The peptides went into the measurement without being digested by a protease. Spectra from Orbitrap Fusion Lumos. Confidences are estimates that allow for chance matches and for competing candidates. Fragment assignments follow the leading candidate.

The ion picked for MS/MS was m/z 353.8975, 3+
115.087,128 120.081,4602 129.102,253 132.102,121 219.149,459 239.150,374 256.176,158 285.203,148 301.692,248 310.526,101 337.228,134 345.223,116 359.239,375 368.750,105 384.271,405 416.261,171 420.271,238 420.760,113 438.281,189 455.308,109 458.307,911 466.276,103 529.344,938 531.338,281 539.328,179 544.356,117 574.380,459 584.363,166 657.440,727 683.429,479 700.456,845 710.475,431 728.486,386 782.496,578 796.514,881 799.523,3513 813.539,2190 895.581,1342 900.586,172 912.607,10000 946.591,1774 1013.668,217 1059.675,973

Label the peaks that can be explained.
132.10: y1+ | 359.24: y3+ | 458.31: y4+ | 529.34: y5+ | 657.44: y6+ | 813.54: y7+ | 912.61: y8+ | 531.34: b4+ | 301.69: b5++ | 796.51: y7-NH3+ | 895.58: y8-NH3+ | 584.36: b5-H2O+ | 683.43: b6-H2O+ | 420.27: b7-H2O++ | 420.76: b7-NH3++ | 219.15: a2+ | 1059.68: prec+ | 256.18: internal VR | 285.20: internal RK | 384.27: internal VRK | 455.31: internal VRKA | 120.08: immonium F

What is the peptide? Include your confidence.
  FVRKAVRAI	99%

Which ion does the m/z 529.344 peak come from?
The peak at m/z 529.344 is y5+: the last 5 residues (AVRAI), charge 1+.

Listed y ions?
y1, y3, y4, y5, y6, y7 and y8.